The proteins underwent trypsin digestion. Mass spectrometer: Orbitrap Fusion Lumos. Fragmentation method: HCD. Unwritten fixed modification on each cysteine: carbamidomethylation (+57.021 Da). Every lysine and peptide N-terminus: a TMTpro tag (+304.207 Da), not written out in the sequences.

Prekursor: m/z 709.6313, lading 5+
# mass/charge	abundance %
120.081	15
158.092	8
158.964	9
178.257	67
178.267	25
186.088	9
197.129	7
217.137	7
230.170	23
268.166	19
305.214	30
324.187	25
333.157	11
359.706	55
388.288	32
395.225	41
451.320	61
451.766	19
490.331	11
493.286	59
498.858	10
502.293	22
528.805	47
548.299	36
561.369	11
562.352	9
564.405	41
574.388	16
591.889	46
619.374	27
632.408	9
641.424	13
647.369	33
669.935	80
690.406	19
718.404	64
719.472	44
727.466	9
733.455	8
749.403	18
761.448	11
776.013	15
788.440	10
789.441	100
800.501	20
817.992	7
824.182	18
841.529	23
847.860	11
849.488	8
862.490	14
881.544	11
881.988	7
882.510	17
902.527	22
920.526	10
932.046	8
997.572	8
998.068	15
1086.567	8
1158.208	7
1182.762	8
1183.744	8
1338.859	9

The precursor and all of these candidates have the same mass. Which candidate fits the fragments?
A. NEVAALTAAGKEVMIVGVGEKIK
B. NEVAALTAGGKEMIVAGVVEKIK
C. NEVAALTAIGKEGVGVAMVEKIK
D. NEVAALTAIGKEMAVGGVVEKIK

A
Matched fragment ions of the b and y series: 24 for A, 13 for B, 13 for C and 12 for D.

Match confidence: confident
Peak annotations: 789.441 = b(5), 669.935 = y(7)^2, 718.404 = b(4), 451.320 = y(1), 591.889 = y(5)^2, 719.472 = y(8)^2, 564.405 = y(2), 548.299 = b(2), 647.369 = b(3), 305.214 = intact tag, 619.374 = a(3), 841.529 = y(10)^2, 902.527 = b(6), 800.501 = y(14)^3, 824.182 = y(15)^3, 882.510 = b(12)^2, 776.013 = y(9)^2, 998.068 = b(14)^2+i, 641.424 = y(6)^2, 881.544 = y(17)^3, 847.860 = y(16)^3, 490.331 = int(GK), 561.369 = int(AGK), 761.448 = a(5), 498.858 = y(3)^2, 562.352 = int(KE), 1338.859 = y(7), 632.408 = int(AAGK), 932.046 = b(13)^2, 1182.762 = y(5), 997.572 = b(14)^2, 817.992 = b(11)^2